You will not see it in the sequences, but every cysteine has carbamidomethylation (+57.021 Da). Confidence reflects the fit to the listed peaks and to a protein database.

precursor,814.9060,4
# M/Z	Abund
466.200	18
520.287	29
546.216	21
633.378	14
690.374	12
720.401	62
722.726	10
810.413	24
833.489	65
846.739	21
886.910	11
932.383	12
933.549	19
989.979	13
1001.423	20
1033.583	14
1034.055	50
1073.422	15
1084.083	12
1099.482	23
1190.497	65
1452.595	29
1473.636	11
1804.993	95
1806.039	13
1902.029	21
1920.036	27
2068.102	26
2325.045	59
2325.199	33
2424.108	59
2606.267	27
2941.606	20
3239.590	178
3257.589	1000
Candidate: SCRPN[+0.9840]DVTCVFDPVHTISHTVISLPTFR - 80%
Assignments: 520.287 -> y4, 633.378 -> y5, 720.401 -> y6, 833.489 -> y7, 1804.993 -> y16, 1920.036 -> y17, 1034.055 -> y18(2+), 722.726 -> y19(3+), 466.200 -> b8(2+), 546.216 -> b9(2+), 1190.497 -> b10, 1452.595 -> b12, 2325.045 -> b20, 2424.108 -> b21, 1902.029 -> y17-H2O, 1073.422 -> b9-H2O

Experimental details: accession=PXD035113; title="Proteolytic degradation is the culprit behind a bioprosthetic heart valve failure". Species sampled: Homo sapiens. Enzyme: trypsin. The mass spectrometer was maXis.